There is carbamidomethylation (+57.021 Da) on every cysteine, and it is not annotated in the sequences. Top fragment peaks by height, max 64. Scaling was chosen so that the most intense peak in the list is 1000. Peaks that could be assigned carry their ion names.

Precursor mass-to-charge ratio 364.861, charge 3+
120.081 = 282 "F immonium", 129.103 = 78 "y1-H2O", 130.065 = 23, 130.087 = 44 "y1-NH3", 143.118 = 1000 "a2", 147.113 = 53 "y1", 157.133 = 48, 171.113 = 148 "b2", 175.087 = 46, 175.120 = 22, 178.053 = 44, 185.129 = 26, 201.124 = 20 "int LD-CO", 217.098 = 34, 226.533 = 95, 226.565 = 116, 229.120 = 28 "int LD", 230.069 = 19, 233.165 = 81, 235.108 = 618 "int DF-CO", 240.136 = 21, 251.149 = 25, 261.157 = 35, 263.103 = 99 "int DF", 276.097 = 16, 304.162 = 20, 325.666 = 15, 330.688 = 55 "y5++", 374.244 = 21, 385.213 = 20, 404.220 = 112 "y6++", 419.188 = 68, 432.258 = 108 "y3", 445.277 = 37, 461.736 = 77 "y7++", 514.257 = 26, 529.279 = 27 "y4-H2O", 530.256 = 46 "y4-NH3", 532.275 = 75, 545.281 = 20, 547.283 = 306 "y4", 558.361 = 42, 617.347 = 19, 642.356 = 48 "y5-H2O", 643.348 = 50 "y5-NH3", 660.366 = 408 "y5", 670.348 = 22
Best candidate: GLDFIDREK (prob. 99%)
Theoretical neutral mass: 1091.5611 Da
Share of listed intensity explained: 78%
Bonds covered: 6 of 8
Precursor neutral mass: 1091.561 Da
Residues the ladder does not order: G1-L2, R7-E8

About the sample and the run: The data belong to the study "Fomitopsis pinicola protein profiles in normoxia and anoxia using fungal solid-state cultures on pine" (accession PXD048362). Sample: Fomitopsis pinicola. Proteolytic enzyme: trypsin. The experiment used Orbitrap Exploris 480 as its mass spectrometer.